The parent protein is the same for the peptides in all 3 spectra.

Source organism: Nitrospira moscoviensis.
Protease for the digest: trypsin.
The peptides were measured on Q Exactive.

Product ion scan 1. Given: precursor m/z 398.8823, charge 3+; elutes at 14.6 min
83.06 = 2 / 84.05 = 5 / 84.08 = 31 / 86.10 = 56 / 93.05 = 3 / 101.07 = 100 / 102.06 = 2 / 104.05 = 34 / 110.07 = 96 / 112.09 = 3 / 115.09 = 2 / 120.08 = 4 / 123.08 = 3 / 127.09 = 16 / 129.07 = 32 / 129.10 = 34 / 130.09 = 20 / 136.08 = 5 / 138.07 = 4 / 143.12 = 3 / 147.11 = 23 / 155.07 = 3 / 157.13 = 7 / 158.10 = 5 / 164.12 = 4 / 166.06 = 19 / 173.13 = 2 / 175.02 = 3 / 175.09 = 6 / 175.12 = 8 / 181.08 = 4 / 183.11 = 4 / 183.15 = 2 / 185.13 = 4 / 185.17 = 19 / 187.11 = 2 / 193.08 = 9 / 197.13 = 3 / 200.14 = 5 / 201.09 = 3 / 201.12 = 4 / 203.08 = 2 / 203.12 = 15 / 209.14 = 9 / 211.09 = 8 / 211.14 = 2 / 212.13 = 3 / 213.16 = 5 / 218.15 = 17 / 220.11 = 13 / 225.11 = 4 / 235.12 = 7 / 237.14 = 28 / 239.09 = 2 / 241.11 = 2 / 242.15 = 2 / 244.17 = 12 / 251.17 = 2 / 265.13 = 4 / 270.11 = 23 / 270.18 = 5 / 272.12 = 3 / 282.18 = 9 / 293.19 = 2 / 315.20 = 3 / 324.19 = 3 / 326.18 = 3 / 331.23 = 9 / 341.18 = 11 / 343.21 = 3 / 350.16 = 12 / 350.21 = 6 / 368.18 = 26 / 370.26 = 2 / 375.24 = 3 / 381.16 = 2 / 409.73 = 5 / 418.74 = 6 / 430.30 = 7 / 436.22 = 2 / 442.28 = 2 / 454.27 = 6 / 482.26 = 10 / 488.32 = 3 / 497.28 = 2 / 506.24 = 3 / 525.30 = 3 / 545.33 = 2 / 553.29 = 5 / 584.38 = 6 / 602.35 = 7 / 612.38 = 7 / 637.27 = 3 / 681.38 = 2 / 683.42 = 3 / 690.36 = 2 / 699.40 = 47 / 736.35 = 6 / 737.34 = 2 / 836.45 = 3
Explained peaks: 147.11 (y1+ +K) | 218.15 (y2+ +A) | 331.23 (y3+ +L) | 430.30 (y4+ +V) | 545.33 (y5+ +D) | 602.35 (y6+ +G) | 699.40 (y7+ +P) | 350.21 (y7++) | 418.74 (y8++ +H) | 129.07 (b2+ +GA) | 129.10 (y1-H2O+) | 130.09 (y1-NH3+) | 200.14 (y2-H2O+) | 201.12 (y2-NH3+) | 409.73 (y8-H2O++) | 101.07 (a2+) | 157.13 (int. LA-CO) | 175.09 (int. AM-CO) | 185.13 (int. LA) | 185.17 (int. VL-CO) | 203.08 (int. AM) | 209.14 (int. VH-CO) | 213.16 (int. VL) | 235.12 (int. HP) | 237.14 (int. VH) | 270.11 (int. PGD) | 272.12 (int. GDV) | 368.18 (int. MVH) | 482.26 (int. PGDVL) | 84.08 (immonium K-NH3) | 86.10 (immonium L/I) | 104.05 (immonium M) | 110.07 (immonium H)
First choice: GAMVHPGDVLAK [0.99]

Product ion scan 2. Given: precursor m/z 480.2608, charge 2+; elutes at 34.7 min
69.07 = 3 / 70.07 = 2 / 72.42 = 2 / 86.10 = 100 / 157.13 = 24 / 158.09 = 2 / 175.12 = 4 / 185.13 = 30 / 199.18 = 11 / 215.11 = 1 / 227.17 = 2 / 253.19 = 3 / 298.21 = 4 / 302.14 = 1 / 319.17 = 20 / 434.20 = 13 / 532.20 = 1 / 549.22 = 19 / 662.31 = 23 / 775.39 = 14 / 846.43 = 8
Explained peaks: 175.12 (y1+ +R) | 319.17 (y3+ +SG) | 434.20 (y4+ +D) | 549.22 (y5+ +D) | 662.31 (y6+ +I) | 775.39 (y7+ +I) | 846.43 (y8+ +A) | 185.13 (b2+ +IA) | 298.21 (b3+ +I) | 158.09 (y1-NH3+) | 215.11 (y2-NH3+) | 302.14 (y3-NH3+) | 532.20 (y5-NH3+) | 157.13 (a2+) | 199.18 (int. II-CO) | 227.17 (int. II) | 86.10 (immonium L/I)
First choice: IAIIDDSGR [0.99]

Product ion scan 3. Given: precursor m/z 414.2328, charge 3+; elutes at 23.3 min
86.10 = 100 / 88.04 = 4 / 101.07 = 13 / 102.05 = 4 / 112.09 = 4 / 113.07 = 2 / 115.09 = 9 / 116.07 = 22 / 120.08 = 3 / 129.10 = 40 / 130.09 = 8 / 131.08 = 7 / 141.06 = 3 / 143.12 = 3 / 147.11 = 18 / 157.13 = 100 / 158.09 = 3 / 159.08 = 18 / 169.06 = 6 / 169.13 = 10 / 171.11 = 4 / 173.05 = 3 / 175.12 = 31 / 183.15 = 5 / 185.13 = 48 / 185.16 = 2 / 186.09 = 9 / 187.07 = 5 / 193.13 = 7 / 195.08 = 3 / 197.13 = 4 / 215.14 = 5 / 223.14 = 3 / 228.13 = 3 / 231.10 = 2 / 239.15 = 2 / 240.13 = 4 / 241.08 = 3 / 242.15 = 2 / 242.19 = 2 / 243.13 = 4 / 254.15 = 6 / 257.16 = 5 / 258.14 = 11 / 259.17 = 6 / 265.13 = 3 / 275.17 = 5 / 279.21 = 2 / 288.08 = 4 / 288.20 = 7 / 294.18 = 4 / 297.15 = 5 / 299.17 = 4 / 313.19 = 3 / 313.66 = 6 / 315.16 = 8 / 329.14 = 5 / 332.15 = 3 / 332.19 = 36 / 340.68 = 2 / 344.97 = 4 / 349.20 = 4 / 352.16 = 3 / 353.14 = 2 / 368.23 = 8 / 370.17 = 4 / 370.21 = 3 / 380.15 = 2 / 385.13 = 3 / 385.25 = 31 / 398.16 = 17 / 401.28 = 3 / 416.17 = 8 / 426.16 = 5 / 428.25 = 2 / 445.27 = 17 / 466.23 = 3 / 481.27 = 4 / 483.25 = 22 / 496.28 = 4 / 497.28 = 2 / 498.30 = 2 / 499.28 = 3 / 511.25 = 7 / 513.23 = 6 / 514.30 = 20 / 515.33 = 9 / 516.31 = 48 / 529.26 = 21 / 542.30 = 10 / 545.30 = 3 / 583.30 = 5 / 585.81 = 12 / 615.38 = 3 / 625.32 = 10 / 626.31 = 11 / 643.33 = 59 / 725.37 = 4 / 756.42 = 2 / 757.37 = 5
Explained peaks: 147.11 (y1+ +K) | 275.17 (y2+ +Q) | 332.19 (y3+ +G) | 445.27 (y4+ +L) | 223.14 (y4++) | 516.31 (y5+ +A) | 615.38 (y6+ +V) | 242.19 (b2+ +IK) | 529.26 (b5+ +DGD) | 265.13 (b5++) | 626.31 (b6+ +P) | 313.66 (b6++) | 725.37 (b7+ +V) | 129.10 (y1-H2O+) | 130.09 (y1-NH3+) | 257.16 (y2-H2O+) | 258.14 (y2-NH3+) | 315.16 (y3-NH3+) | 428.25 (y4-NH3+) | 499.28 (y5-NH3+) | 511.25 (b5-H2O+) | 242.15 (int. ALG) | 288.08 (int. DGD) | 299.17 (int. LGQ) | 385.13 (int. DGDP) | 416.17 (int. KDGD) | 86.10 (immonium L/I) | 88.04 (immonium D) | 101.07 (immonium Q)
First choice: IKDGDPVALGQK [0.99]

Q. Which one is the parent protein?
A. DNA-directed RNA polymerase subunit beta' (rpoC, A0A0K2G9J9).

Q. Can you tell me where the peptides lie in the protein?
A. IAIIDDSGR (976-984), IKDGDPVALGQK (999-1010), GAMVHPGDVLAK (1102-1113).

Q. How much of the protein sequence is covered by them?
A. They cover 2% of the protein, 33 of its 1395 residues.